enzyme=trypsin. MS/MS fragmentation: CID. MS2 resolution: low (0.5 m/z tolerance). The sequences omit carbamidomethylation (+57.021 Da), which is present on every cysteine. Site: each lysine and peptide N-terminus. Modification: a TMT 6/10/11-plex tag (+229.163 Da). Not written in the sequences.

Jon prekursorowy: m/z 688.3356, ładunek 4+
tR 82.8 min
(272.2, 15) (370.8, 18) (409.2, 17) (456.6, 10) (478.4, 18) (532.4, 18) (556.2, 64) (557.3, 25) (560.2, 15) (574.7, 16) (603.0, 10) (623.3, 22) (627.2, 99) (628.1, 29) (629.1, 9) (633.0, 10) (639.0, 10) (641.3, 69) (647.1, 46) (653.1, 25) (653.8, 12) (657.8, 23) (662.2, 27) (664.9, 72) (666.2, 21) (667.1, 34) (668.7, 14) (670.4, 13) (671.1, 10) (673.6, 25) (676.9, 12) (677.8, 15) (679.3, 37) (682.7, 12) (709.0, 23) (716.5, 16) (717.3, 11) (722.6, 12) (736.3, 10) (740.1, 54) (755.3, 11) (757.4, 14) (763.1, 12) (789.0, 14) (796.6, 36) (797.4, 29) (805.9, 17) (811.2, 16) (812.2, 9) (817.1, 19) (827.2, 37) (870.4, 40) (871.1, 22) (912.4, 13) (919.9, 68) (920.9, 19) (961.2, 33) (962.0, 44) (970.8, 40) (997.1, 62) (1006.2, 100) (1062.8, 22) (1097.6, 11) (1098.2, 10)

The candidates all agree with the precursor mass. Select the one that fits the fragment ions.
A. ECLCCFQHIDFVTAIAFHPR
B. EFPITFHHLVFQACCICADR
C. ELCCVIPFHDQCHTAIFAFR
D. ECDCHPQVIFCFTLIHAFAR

It is A, ECLCCFQHIDFVTAIAFHPR.

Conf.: 0.99
Assigned peaks: y2 = 272.2, y6(2+) = 370.8, y3 = 409.2, y4 = 556.2, y4+i = 557.3, y5 = 627.2, y5+i = 628.1, y16(3+) = 653.8, b8(2+) = 682.7, y6 = 740.1, b10(2+) = 796.6, y7 = 811.2, y7+i = 812.2, b18(3+) = 827.2, b11(2+) = 870.4, y8 = 912.4, b12(2+) = 919.9, b13(2+) = 970.8, b14-H2O(2+) = 997.1, b14(2+) = 1006.2, b15(2+) = 1062.8, b16(2+) = 1098.2